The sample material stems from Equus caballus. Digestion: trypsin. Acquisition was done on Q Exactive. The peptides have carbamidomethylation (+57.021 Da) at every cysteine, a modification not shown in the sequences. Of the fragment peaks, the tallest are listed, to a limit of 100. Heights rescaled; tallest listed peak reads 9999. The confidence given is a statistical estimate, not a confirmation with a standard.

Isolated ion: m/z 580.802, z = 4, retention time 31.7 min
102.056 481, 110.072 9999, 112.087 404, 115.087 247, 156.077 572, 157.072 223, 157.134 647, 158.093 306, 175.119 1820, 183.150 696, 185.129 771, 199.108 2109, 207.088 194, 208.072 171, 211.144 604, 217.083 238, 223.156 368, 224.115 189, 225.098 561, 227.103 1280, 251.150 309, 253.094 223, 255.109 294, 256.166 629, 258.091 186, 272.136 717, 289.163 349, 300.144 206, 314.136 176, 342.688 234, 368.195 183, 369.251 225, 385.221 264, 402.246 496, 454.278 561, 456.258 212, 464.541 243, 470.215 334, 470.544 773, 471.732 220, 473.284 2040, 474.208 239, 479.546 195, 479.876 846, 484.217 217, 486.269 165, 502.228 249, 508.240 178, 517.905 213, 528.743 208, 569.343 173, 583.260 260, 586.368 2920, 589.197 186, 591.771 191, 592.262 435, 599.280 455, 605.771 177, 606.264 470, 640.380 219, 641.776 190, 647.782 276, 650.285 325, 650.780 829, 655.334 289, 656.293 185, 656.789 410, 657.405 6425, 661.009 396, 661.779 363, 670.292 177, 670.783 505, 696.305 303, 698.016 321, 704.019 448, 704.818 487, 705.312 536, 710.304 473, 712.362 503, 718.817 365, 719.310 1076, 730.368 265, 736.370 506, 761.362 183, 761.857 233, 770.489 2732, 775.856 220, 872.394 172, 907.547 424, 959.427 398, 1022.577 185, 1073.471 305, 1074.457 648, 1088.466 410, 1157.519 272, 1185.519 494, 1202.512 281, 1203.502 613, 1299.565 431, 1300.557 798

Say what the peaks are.
- y1 +R, 175.119
- y2 +N, 289.163
- y3 +L, 402.246
- y4 +A, 473.284
- y5 +L, 586.368
- y6 +A, 657.405
- y7 +L, 770.489
- y8 +H, 907.547
- y8^2, 454.278
- y9 +N(deam), 1022.577
- y17^3, 661.009
- y18^3 +E, 704.019
- y19^3 +P, 736.370
- b2 +LP, 211.144
- b6, 712.362
- b13^2, 775.856
- y1-NH3, 158.093
- y2-NH3, 272.136
- y3-NH3, 385.221
- y4-NH3, 456.258
- y5-NH3, 569.343
- y6-NH3, 640.380
- a2, 183.150
- internal LA-CO, 157.134
- internal LA, 185.129
- internal PE-CO, 199.108
- internal ES, 217.083
- internal HL-CO, 223.156
- internal N(deam)H-CO, 225.098
- internal PE, 227.103
- internal HL, 251.150
- internal N(deam)H, 253.094
- internal ALA, 256.166
- internal PC, 258.091
- internal PES, 314.136
- internal LALA, 369.251
- internal SERL, 486.269
- internal ESER, 502.228
- internal PCSEN(deam), 589.197
- internal PESER, 599.280
- imm(E), 102.056
- imm(H), 110.072
- imm(R-NH3), 112.087

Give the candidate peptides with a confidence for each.
LPESERLPCSEN(deam)HLALALNR 90%; or LPESERLPCSENHLALALNR via the M+1 peak 5%
Either deamidation, or the instrument picked a heavier isotope.

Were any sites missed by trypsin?
1, after R6.